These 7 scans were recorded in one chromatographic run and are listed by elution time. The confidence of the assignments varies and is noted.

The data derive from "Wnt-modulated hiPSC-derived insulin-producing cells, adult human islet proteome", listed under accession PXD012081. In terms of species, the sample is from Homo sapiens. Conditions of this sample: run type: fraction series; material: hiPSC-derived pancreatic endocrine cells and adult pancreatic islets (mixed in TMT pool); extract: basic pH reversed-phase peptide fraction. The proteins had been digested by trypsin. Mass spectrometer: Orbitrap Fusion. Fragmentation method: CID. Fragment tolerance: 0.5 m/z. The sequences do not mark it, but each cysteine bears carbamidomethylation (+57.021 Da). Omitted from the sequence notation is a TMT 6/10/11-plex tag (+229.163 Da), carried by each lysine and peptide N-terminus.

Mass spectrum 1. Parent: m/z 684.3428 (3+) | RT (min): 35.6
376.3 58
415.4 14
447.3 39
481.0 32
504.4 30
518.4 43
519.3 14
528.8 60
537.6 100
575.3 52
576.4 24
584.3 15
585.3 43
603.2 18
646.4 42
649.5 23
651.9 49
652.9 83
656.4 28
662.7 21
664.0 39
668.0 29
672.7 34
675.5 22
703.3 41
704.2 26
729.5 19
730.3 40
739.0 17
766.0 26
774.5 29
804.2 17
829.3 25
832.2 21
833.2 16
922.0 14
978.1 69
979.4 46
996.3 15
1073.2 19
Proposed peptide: N(+0.98)TDQASMPDNTAAQK
Match probability: 0.55
Next best: NTDQASMPDN(+0.98)TAAQK (confidence 0.15); NTDQ(+0.98)ASMPDNTAAQK (confidence 0.15)
The site of the modification is ambiguous.
Peaks accounted for (top candidate): 376.3 = y1 | 504.4 = y2 | 575.3 = y3 | 646.4 = y4 | 537.6 = y8^2+ | 603.2 = y9^2+ | 652.9 = b10^2+ | 703.3 = b11^2+ | 739.0 = b12^2+ | 774.5 = b13^2+ | 576.4 = y3 isotope

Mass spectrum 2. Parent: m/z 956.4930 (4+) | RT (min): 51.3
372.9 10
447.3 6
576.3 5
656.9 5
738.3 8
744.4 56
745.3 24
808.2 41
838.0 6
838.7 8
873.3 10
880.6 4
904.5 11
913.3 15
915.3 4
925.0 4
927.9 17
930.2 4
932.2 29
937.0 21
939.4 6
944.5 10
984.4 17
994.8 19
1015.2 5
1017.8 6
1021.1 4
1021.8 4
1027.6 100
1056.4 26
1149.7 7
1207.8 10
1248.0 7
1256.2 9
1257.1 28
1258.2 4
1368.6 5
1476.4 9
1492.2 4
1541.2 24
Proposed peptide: KAEGAATEEEGT(+79.97)PKESEPQAAAEPAEAK
Match probability: 0.75
Next best: KAEGAATEEEGTPKES(+79.97)EPQAAAEPAEAK (confidence 0.05); something else (confidence 0.20)
The site of the modification is ambiguous.
Peaks accounted for (top candidate): 447.3 = y2 | 576.3 = y3 | 744.4 = y5 | 372.9 = y5^2+ | 873.3 = y6 | 944.5 = y7 | 1056.4 = y16^2+ | 1368.6 = y21^2+ | 738.3 = b10^2+ | 1257.1 = b17^2+ | 913.3 = b19^3+ | 937.0 = b20^3+ | 984.4 = b22^3+ | 1027.6 = b23^3+ | 808.2 = b12-98^2+ | 1207.8 = b17-98^2+ | 1256.2 = b18-98^2+ | 880.6 = b19-98^3+ | 904.5 = b20-98^3+ | 927.9 = b21-98^3+ | 994.8 = b23-98^3+ | 932.2 = precursor-98^4+ | 745.3 = y5 isotope

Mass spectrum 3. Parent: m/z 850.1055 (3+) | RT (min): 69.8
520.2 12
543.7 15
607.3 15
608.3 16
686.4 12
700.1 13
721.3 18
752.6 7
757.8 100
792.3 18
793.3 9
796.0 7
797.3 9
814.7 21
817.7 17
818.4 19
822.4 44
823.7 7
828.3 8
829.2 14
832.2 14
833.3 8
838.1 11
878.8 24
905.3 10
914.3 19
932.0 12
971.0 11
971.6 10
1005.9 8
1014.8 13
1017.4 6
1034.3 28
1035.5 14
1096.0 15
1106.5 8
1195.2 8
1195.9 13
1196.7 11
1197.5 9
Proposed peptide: Q(+0.98)AQQERDELADEIANSSGK
Match probability: 0.50
Next best: QAQQ(+0.98)ERDELADEIANSSGK (confidence 0.20); QAQ(+0.98)QERDELADEIANSSGK (confidence 0.15)
The site of the modification is ambiguous.
Protein: Myosin-9 (MYH9, P35579)
Peaks accounted for (top candidate): 520.2 = y3 | 607.3 = y4 | 721.3 = y5 | 792.3 = y6 | 932.0 = y15^2+ | 1096.0 = y18^2+ | 686.4 = b4 | 543.7 = b7^2+ | 608.3 = b8^2+ | 757.8 = b11^2+ | 822.4 = b12^2+ | 878.8 = b13^2+ | 914.3 = b14^2+ | 971.6 = b15^2+ | 1017.4 = y8-17 | 797.3 = b5-18 | 1005.9 = b16-18^2+ | 905.3 = y7 or b14-18^2+ | 793.3 = y6 isotope

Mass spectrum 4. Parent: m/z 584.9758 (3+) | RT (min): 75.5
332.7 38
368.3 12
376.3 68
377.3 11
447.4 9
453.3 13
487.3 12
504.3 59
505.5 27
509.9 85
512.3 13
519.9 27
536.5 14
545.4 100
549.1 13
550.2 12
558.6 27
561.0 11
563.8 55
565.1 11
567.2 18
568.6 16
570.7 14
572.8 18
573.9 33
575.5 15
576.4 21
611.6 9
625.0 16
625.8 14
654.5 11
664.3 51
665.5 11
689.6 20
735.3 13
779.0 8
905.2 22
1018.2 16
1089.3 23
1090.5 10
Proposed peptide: SWTDADLACQK
Match probability: 0.90
Chemical formula: C70[13C]8H123N17[15N]2O24S
Precursor error: +7.8 ppm
Protein: Regenerating islet-derived protein 3-alpha (REG3A, Q06141)
Peaks accounted for: 376.3 = y1 | 504.3 = y2 | 664.3 = y3 | 332.7 = y3^2+ | 735.3 = y4 | 368.3 = y4^2+ | 575.5 = y8^2+ | 905.2 = b6 | 453.3 = b6^2+ | 1018.2 = b7 | 509.9 = b7^2+ | 1089.3 = b8 | 545.4 = b8^2+ | 689.6 = b10^2+ | 487.3 = y2-17 | 377.3 = y1 isotope | 665.5 = y3 isotope

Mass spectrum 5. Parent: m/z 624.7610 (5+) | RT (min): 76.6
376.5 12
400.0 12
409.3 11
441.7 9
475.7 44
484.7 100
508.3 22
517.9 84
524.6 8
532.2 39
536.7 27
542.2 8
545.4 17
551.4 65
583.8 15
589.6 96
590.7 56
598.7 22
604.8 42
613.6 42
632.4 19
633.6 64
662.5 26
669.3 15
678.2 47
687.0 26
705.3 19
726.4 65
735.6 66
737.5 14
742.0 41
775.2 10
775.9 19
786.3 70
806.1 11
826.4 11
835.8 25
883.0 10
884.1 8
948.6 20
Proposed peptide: R(+0.98)SPSKPLPEVTDEYKNDVK
Match probability: 0.35
Next best: RSPSKPLPEVTDEYKN(+0.98)DVK (confidence 0.15); something else (confidence 0.50)
The site of the modification is ambiguous.
Peaks accounted for (top candidate): 376.5 = y1 | 508.3 = b5^2+ | 613.6 = b7^2+ | 726.4 = b9^2+ | 484.7 = b9^3+ | 775.9 = b10^2+ | 517.9 = b10^3+

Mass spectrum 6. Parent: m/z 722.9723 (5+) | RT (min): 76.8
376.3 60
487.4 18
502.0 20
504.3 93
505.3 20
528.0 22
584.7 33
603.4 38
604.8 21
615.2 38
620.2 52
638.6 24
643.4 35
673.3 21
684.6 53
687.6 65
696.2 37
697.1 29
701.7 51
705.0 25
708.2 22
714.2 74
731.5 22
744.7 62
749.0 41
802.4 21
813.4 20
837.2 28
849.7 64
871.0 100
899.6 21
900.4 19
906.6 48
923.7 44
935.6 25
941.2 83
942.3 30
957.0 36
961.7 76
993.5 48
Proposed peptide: QEQINCVTREPLTADEEEALKQEHQR picked at isotope +1
Match probability: 0.80
Next best: QEQIN(+0.98)CVTREPLTADEEEALKQEHQR (confidence 0.15)
Either deamidation, or the instrument picked a heavier isotope.
Protein: Bromodomain adjacent to zinc finger domain protein 1A (BAZ1A, Q9NRL2)
Peaks accounted for (top candidate): 528.0 = y6^2+ | 684.6 = y9^2+ | 813.4 = y11^2+ | 906.6 = y13^2+ | 604.8 = y13^3+ | 957.0 = y14^2+ | 638.6 = y14^3+ | 837.2 = y19^3+ | 923.7 = y21^3+ | 961.7 = y22^3+ | 487.4 = b2 | 615.2 = b3 | 502.0 = b6^2+ | 744.7 = b10^2+ | 849.7 = b12^2+ | 935.6 = b14^2+

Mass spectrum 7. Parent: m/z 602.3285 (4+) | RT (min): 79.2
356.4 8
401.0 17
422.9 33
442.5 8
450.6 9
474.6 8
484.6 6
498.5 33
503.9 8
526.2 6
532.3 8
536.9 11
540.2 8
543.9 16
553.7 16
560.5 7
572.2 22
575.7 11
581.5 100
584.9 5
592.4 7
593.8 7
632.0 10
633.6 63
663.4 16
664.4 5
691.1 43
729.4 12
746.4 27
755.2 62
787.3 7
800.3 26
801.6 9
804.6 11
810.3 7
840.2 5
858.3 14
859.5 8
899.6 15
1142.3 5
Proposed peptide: no confident match